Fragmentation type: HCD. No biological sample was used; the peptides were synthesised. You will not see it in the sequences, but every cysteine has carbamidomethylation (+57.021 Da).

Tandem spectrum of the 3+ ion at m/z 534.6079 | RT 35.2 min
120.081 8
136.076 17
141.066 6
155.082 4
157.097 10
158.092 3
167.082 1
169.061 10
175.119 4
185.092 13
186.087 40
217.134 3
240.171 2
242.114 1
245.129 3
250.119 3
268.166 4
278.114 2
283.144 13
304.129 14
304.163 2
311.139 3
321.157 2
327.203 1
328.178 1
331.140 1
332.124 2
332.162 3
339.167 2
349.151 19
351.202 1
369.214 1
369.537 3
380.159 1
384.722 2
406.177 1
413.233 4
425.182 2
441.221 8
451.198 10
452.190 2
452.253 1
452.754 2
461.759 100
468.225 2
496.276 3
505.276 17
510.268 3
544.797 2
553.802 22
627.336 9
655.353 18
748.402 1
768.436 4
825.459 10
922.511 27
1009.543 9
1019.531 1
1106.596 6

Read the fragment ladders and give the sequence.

The precursor ion (m/z 534.6079, charge 3+) has a neutral mass of 1600.802 Da.

y ions, from the C-terminus, starting at water plus a proton (19.018):
y1 175.119: +156.101 = R
y2 304.163: +129.044 = E
y3 441.221: +137.058 = H
y5 655.353: +214.132 = a gap that fits L/I + T (order open)
y6 768.436: +113.083 = L/I
y7 825.459: +57.023 = G
y8 922.511: +97.052 = P
y9 1009.543: +87.032 = S
y10 1106.596: +97.053 = P
Delta (MH+ - last y): 495.21 = a gap of unknown composition

The b ladder begins at 1.007 (a proton) and is read from the N-terminus:
b2 186.087: +185.080 = a gap that fits A + N, or G + Q (order open)
b3 349.151: +163.064 = Y

Across the two ladders, b 349.151 to the complement of y 1106.596: 147.07 = F

Result: [185.080]YFPSPGL[214.132]HER, incomplete where a mass is shown. Any L could be I.

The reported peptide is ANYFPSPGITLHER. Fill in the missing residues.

185.080: AN, 185.080 by calculation
214.132: TL, 214.132 by calculation
Total: 1600.800 Da calculated, 1600.802 Da from the precursor.

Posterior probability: 99%
Assignments:
175.119: y1
304.163: y2
441.221: y3
655.353: y5
328.178: y5++
768.436: y6
384.722: y6++
825.459: y7
413.233: y7++
922.511: y8
461.759: y8++
1009.543: y9
505.276: y9++
1106.596: y10
553.802: y10++
627.336: y11++
186.087: b2
349.151: b3
452.754: y8-H2O++
544.797: y10-H2O++
169.061: b2-NH3
331.140: b3-H2O
332.124: b3-NH3
158.092: a2
321.157: a3
155.082: internal PG
157.097: internal PS-CO
167.082: internal PS-H2O
185.092: internal PS
217.134: internal FP-CO
242.114: internal SPG
245.129: internal FP
250.119: internal NY-CO
268.166: internal PGI
278.114: internal NY
283.144: internal YF-CO
311.139: internal YF
332.162: internal FPS
339.167: internal PSPG
369.214: internal PGIT
425.182: internal NYF
452.253: internal PSPGI
120.081: immonium F
136.076: immonium Y